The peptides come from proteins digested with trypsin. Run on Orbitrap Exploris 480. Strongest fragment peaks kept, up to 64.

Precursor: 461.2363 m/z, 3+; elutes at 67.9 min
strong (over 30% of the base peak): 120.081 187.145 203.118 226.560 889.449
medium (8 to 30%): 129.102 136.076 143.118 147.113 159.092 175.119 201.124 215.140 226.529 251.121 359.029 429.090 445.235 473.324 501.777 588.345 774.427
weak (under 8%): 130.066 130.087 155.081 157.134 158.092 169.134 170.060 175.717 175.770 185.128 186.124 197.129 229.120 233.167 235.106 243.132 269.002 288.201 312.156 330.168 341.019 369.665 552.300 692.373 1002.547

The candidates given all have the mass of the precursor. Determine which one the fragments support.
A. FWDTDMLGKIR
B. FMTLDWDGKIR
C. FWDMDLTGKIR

The answer is FMTLDWDGKIR, option B.

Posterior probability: 99%
Fragment annotation:
mz,ion
175.119,y1
288.201,y2
473.324,y4
588.345,y5
774.427,y6
889.449,y7
445.235,y7^2
1002.547,y8
501.777,y8^2
552.300,y9^2
158.092,y1-NH3
251.121,a2
186.124,int GK
187.145,int TL-CO
197.129,int TL-H2O
201.124,int LD-CO
215.140,int TL
229.120,int LD
312.156,int TLD-H2O
330.168,int TLD
120.081,imm(F)
159.092,imm(W)